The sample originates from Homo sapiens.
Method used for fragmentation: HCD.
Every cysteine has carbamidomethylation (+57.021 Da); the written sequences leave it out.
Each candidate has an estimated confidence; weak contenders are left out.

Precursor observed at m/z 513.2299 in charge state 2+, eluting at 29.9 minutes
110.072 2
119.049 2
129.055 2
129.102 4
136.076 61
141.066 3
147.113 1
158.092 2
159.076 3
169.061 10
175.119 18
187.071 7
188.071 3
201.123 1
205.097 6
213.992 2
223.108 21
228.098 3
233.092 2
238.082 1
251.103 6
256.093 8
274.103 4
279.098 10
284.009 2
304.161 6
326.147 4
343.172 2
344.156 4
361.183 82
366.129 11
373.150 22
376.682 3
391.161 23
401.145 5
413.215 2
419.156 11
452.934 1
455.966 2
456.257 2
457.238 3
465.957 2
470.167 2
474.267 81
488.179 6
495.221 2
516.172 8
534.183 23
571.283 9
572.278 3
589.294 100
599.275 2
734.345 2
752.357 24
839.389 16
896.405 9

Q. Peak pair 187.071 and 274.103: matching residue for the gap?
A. With a residue mass of 87.032, serine (S) matches the gap of 87.032.

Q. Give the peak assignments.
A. 175.119: y1; 304.161: y2; 361.183: y3; 474.267: y4; 589.294: y5; 752.357: y6; 376.682: y6++; 839.389: y7; 896.405: y8; 187.071: b2; 274.103: b3; 158.092: y1-NH3; 343.172: y3-H2O; 344.156: y3-NH3; 456.257: y4-H2O; 457.238: y4-NH3; 571.283: y5-H2O; 734.345: y6-H2O; 169.061: b2-H2O; 256.093: b3-H2O; 419.156: b4-H2O; 534.183: b5-H2O; 159.076: a2; 223.108: SY-CO internal; 233.092: SY-H2O internal; 251.103: SY internal; 279.098: YD internal; 366.129: SYD internal; 136.076: imm. Y

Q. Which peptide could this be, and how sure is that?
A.
1. EGSYDLGER 0.99